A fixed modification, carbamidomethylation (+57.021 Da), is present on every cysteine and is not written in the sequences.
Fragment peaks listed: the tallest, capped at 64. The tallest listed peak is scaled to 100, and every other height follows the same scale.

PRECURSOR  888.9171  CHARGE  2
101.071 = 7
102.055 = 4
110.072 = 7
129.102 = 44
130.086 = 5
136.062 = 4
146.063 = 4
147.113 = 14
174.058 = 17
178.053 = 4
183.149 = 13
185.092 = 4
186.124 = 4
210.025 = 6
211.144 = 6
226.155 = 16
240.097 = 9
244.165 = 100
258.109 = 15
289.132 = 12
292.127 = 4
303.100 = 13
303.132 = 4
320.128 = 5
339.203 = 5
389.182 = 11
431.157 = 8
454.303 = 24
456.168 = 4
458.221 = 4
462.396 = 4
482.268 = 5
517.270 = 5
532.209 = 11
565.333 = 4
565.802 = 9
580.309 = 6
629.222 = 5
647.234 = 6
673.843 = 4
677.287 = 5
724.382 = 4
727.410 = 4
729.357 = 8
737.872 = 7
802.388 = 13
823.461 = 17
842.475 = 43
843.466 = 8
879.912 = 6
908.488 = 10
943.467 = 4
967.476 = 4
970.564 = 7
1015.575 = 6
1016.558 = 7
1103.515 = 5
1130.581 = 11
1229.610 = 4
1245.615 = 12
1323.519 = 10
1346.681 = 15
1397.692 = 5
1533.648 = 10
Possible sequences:
1. [Acetyl]-MEQTDCKPYQPLPK [0.99]
Mods: acetylation on the N-terminus; Theoretical neutral mass: 1775.8222 Da; Precursor error: -1.5 ppm; Explained intensity: 77%; Cleavages seen: 10 of 13; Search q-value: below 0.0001; Neutral mass: 1775.820 Da
Ion assignments:
- Q immonium, 101.071
- E immonium, 102.055
- y1-H2O, 129.102
- y1-NH3, 130.086
- a1, 146.063
- y1, 147.113
- b1, 174.058
- internal PL-CO, 183.149
- internal PL, 211.144
- y2-H2O, 226.155
- internal EQ-H2O, 240.097
- y2, 244.165
- internal EQ, 258.109
- internal CK, 289.132
- internal YQ, 292.127
- b2, 303.100
- internal QPL, 339.203
- internal PYQ, 389.182
- b3, 431.157
- y4, 454.303
- b4, 532.209
- y5-NH3, 565.333
- y9 2+, 565.802
- b5-H2O, 629.222
- b5, 647.234
- y11 2+, 673.843
- y12-NH3 2+, 729.357
- y12 2+, 737.872
- y13 2+, 802.388
- y7, 842.475
- prec-H2O 2+, 879.912
- y8, 970.564
- y9, 1130.581
- y10, 1245.615
- b10, 1323.519
- y11, 1346.681
- b12, 1533.648

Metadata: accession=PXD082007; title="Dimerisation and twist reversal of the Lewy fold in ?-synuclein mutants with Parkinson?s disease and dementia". Species of origin: Homo sapiens. The sample: material: brain; extract: sarkosyl-insoluble fraction; clinical group: Parkinson's disease; method: label-free LC-MS/MS, Q Exactive Plus. Digestion: trypsin. The technique used to fragment the peptides was HCD.